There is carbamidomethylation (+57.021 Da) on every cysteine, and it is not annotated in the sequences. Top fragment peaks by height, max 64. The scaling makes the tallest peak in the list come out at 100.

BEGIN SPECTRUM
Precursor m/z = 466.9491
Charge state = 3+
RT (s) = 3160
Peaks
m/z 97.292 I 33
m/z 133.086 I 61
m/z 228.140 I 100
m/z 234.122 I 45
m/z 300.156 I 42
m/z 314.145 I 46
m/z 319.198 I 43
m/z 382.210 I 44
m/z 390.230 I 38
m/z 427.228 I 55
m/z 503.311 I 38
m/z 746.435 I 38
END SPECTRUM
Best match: LGANAILGVSLATAK - 90%
Monoisotopic mass: 1397.8242 Da
Mass error: +0.9 ppm
Explained intensity: 44%
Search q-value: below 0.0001
Protein match: Enolase (eno, B8GW68)
Position in protein: 106-120
Taxon: Caulobacter vibrioides
Precursor neutral mass: 1397.825 Da
Ions assigned:
mz,ion
314.145,internal GANA
319.198,y3
390.230,y4
427.228,b5
503.311,y5
746.435,y8

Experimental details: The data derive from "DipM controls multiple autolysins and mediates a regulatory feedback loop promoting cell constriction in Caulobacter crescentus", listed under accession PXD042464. The sample was obtained from Caulobacter vibrioides. Conditions of this sample: strain: NA1000 derivative; material: cells; extract: anti-FLAG co-immunoprecipitation after formaldehyde crosslinking. Protein cleavage by trypsin. Instrument = Q Exactive Plus; fragmentation = HCD.